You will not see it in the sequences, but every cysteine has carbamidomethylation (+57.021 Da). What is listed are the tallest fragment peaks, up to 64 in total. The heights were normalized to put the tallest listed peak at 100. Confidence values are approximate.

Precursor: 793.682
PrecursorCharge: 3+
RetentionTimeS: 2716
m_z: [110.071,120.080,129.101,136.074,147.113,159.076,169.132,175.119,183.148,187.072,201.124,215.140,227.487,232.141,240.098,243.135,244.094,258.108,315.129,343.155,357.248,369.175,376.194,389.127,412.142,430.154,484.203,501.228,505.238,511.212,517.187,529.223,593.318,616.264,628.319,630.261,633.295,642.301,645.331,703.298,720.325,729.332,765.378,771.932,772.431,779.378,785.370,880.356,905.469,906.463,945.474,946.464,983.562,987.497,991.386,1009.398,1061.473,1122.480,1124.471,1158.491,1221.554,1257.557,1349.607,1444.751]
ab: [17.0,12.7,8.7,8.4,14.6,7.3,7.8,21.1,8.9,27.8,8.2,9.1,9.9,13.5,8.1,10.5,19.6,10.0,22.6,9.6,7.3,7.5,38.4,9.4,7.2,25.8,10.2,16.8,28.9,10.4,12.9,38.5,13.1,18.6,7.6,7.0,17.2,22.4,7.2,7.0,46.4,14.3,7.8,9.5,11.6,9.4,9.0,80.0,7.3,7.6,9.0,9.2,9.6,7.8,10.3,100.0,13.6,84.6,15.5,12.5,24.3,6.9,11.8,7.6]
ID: GEQDVISDGEQVLECSQEGSGR
Est. probability: 99%
Modified residues: only the fixed ones
Molecular formula: C93H151N29O42S
Intensity explained: 72%
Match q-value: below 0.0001
Protein: ATP-dependent (S)-NAD(P)H-hydrate dehydratase (NAXD, E1BNQ4)
Residues: 229-250
Taxon: Bos taurus
Measured neutral mass: 2378.024 Da
Order not shown by the fragments: G1-E2, D8-E10, G19-S20
Peak assignments: 175.119 -> y1; 232.141 -> y2; 376.194 -> y4; 505.238 -> y5; 633.295 -> y6; 720.325 -> y7; 880.356 -> y8; 1009.398 -> y9; 1122.480 -> y10; 1221.554 -> y11; 1349.607 -> y12; 187.072 -> b2; 315.129 -> b3; 430.154 -> b4; 529.223 -> b5; 642.301 -> b6; 729.332 -> b7; 1158.491 -> b11; 1257.557 -> b12; 616.264 -> y6-NH3; 703.298 -> y7-NH3; 991.386 -> y9-H2O; 412.142 -> b4-H2O; 511.212 -> b5-H2O; 159.076 -> a2; 501.228 -> a5; 201.124 -> internal IS; 215.140 -> internal LE-CO; 240.098 -> internal EQ-H2O; 243.135 -> internal LE; 244.094 -> internal QD; 258.108 -> internal EQ; 389.127 -> internal SDGE

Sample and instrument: Biological source: Bos taurus. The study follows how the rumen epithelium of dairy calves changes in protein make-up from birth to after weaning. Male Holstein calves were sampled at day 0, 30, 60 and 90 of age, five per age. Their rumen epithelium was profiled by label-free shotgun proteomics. Sample conditions: strain: Holstein; material: rumen epithelium. The digesting enzyme was trypsin. Acquisition details: instrument Q Exactive HF, fragmentation HCD.